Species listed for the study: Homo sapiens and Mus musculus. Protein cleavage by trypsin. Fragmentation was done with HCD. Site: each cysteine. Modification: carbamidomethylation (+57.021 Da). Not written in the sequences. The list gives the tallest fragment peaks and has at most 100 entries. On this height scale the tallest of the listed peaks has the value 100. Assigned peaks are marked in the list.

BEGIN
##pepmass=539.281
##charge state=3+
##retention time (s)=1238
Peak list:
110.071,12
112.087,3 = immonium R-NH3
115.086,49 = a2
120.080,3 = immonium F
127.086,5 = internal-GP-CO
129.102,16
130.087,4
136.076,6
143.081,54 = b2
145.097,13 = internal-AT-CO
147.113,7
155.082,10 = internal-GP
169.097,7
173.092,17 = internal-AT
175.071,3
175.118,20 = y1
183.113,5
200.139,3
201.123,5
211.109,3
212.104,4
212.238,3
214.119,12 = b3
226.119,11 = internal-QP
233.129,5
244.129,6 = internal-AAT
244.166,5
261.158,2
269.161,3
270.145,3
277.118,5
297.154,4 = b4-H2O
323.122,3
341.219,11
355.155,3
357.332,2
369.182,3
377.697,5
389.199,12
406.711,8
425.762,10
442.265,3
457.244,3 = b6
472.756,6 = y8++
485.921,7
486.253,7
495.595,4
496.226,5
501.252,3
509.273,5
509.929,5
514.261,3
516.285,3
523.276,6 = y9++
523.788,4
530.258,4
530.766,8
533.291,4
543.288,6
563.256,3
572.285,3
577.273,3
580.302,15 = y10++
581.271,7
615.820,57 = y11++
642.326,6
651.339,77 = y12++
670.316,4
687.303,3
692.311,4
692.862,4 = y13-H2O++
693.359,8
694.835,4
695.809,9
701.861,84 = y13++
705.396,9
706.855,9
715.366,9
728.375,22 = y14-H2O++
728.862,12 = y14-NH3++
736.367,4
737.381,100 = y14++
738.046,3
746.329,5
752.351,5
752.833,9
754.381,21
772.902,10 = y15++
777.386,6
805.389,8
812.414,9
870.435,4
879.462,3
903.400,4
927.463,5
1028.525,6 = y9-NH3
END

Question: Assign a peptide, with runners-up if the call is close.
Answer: AAATAANTGPRQPFSR (prob. 99%)

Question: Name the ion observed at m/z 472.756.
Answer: The identity of the m/z 472.756 peak is y8++: the last 8 residues (GPRQPFSR), charge 2+.

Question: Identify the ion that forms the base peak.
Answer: Peak m/z 737.381 -> y14++: the last 14 residues (ATAANTGPRQPFSR), charge 2+.